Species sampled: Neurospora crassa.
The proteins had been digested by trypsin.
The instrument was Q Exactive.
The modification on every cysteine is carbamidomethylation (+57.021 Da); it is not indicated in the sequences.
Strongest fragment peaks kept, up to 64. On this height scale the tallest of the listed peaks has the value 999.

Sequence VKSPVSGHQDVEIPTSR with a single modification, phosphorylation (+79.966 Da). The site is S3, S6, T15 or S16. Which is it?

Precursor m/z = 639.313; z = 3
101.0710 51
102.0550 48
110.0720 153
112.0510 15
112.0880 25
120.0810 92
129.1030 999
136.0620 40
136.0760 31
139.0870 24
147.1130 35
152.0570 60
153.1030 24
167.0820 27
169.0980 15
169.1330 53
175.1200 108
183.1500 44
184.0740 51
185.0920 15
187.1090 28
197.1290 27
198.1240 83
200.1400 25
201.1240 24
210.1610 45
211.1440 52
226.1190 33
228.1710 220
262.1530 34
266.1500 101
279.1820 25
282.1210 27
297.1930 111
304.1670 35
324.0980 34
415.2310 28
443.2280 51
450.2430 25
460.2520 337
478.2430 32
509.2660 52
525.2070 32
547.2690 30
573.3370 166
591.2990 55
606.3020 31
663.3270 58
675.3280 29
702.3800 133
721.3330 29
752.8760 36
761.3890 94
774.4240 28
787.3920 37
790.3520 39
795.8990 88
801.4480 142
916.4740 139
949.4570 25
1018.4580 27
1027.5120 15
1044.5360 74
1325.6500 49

Ion(s) y12++ at 663.3270, y14++ at 761.3890 and y12 at 1325.6500: match for S3, no match for S6. Supporting ion data: y4 at 460.2520, y5 at 573.3370 and y7 at 801.4480. Fit: S3, not T15. Compatible with y4 at 460.2520, y5 at 573.3370 and y7 at 801.4480: S3. Not compatible: S16. With the modification at S3, the peptide reads VKS(ph)PVSGHQDVEIPTSR.

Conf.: 98%
Fragment matches:
- 175.1200: y1
- 262.1530: y2
- 460.2520: y4
- 573.3370: y5
- 702.3800: y6
- 801.4480: y7
- 916.4740: y8
- 1044.5360: y9
- 1325.6500: y12
- 663.3270: y12++
- 761.3890: y14++
- 228.1710: b2
- 443.2280: y4-NH3
- 1027.5120: y9-NH3
- 752.8760: y14-NH3++
- 795.8990: y15-H3PO4++
- 210.1610: b2-H2O
- 211.1440: b2-NH3
- 297.1930: b3-H3PO4
- 774.4240: b8-H3PO4
- 509.2660: b10-H3PO4++
- 169.0980: internal-VS-H2O
- 169.1330: internal-PV-CO
- 187.1090: internal-VS
- 197.1290: internal-PV
- 282.1210: internal-SGH
- 478.2430: internal-PVSGH
- 606.3020: internal-PVSGHQ
- 101.0710: Q immonium
- 102.0550: E immonium
- 110.0720: H immonium
- 112.0880: R-NH3 immonium